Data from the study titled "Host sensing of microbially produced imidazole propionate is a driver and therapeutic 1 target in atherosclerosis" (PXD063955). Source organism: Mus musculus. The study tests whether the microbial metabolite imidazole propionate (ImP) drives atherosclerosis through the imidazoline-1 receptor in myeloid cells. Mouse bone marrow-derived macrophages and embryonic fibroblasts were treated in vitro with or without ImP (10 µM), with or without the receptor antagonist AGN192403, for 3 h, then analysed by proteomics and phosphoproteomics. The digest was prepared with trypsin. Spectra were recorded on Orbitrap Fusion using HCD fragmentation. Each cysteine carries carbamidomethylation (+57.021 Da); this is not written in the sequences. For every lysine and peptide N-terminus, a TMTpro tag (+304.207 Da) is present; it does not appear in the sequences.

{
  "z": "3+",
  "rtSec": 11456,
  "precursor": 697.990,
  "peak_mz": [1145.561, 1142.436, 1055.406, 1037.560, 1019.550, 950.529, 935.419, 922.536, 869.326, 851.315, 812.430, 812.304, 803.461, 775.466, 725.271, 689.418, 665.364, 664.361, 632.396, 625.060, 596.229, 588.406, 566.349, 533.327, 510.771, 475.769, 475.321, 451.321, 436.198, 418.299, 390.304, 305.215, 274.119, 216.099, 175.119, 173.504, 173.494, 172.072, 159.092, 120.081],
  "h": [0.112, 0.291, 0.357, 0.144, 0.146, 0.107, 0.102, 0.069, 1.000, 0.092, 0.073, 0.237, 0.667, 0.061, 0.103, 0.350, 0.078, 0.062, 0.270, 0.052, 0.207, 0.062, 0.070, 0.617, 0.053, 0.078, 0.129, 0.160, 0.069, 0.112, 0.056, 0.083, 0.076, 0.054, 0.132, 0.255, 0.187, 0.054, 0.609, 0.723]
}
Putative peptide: LDVGNFSWGSECCTR
How sure: almost certain, 99%
Molecular formula: C82[13C]7H135N23[15N]2O29S2 | Calculated monoisotopic mass: 2090.9475 Da | Explained intensity: 81% | Cleavages seen: 13 of 14 | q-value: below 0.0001 | Source protein: Small ribosomal subunit protein eS8 (Rps8, P62242) | Taxon: Mus musculus
Assignments: 120.08 = imm(F), 159.09 = imm(W), 172.07 = int(GN), 175.12 = y1, 274.12 = int(SW), 305.22 = tag ion, 390.30 = a1, 418.30 = b1, 436.20 = y3, 533.33 = b2, 596.23 = y4, 632.40 = b3, 689.42 = b4, 725.27 = y5, 775.47 = a5, 803.46 = b5, 812.30 = y6, 851.32 = y7-H2O, 869.33 = y7, 922.54 = a6, 950.53 = b6, 1019.55 = b7-H2O, 1037.56 = b7, 1055.41 = y8, 1142.44 = y9